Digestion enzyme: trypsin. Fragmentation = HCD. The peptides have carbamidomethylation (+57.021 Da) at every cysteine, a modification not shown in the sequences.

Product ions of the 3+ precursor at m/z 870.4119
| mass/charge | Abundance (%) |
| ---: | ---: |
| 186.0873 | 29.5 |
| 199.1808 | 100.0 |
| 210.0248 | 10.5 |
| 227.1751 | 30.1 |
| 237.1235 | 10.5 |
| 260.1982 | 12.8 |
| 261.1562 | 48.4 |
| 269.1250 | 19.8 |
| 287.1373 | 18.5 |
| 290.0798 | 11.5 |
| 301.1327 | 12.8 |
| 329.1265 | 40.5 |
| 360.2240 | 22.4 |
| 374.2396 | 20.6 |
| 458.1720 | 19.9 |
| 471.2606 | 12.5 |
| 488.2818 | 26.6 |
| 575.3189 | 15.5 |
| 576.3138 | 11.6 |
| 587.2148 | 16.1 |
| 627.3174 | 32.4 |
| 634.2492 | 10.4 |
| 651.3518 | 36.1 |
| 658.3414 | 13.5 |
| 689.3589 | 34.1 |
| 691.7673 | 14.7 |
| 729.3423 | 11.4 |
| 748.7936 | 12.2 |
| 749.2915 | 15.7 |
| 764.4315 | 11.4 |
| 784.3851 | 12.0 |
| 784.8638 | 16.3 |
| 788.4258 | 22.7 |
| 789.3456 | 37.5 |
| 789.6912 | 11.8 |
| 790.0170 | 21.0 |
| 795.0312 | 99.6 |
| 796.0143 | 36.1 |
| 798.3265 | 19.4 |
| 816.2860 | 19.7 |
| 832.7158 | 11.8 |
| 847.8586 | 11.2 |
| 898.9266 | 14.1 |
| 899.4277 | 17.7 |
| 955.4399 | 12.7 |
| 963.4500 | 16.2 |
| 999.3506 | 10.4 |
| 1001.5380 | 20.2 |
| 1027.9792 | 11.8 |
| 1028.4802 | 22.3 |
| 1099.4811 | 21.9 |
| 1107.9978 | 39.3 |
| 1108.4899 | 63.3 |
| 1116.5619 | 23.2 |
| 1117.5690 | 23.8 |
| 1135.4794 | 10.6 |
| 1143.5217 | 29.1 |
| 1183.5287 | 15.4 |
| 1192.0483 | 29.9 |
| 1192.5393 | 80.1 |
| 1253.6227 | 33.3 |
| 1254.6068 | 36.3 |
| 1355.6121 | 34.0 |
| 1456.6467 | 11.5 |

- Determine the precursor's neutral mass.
  The neutral mass is 2608.214 Da, from (m/z − 1.00728) × 3.

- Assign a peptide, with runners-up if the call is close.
  ILPACEENDNSIHDNVVNSNNIK
Estimated probability: 0.90

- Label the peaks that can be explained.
  a2 199.1808
y19^2 iso1 1108.4899
int(PAC) 329.1265
y19^2 1107.9978
y6 689.3589
y11 1253.6227
y11^2 627.3174
b2 227.1751
y21^2 1192.0483
y20^2 1143.5217
y4 488.2818
y10 iso1 1117.5690
y10 1116.5619
y7 788.4258
y18^2 iso1 1028.4802
y19-17^2 1099.4811
y3 374.2396
y9 1001.5380
int(PACE) 458.1720
y16^2 iso1 899.4277
y17^2 963.4500
int(PACEE) 587.2148
y5 575.3189
y21-17^2 1183.5287
y16^2 898.9266
y2 260.1982
y4-17 471.2606
y14^2 784.3851
y22^3 832.7158
y18^2 1027.9792